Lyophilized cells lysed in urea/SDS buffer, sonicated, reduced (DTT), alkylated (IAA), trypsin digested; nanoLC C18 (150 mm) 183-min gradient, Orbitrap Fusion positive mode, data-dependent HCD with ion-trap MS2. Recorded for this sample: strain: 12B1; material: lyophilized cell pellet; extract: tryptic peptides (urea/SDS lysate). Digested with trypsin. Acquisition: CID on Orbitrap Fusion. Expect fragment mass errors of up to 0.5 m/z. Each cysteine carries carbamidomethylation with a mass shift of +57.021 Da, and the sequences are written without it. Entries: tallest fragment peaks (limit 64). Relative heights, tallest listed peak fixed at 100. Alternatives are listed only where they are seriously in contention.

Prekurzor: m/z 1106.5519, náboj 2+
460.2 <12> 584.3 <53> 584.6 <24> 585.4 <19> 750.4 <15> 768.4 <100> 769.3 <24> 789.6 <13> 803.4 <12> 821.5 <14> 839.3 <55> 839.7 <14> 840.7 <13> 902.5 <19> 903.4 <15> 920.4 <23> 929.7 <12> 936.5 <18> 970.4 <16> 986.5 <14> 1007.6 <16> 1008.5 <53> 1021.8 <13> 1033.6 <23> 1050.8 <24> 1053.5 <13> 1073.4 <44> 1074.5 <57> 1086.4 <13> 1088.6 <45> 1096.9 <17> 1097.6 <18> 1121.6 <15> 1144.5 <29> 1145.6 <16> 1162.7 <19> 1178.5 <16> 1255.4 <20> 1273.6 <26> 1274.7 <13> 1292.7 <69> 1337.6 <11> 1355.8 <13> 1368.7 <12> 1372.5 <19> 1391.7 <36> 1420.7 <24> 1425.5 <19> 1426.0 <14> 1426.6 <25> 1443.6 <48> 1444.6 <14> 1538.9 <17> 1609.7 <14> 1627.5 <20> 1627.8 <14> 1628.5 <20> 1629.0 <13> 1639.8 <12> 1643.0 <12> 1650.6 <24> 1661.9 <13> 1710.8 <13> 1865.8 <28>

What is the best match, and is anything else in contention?
LMQEATFVNQNFSQQVLSK
Estimated confidence: 0.99
Close rivals: nothing close

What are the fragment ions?
y11 (1292.7); y12 (1391.7); b10-H2O (1144.5); b16 (1865.8); y9-NH3 (1033.6); b8 (920.4); b8-H2O (902.5); b10 (1162.7); y8 (936.5); p-H2O++ (1097.6); y13 (1538.9); y10 (1178.5); b10-H2O M+1 (1145.6); b7 (821.5); y15 (1710.8); y7 (789.6); b7-H2O (803.4); y14 (1639.8)

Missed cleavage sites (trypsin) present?
The peptide contains none.

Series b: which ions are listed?
b7, b8, b10 and b16.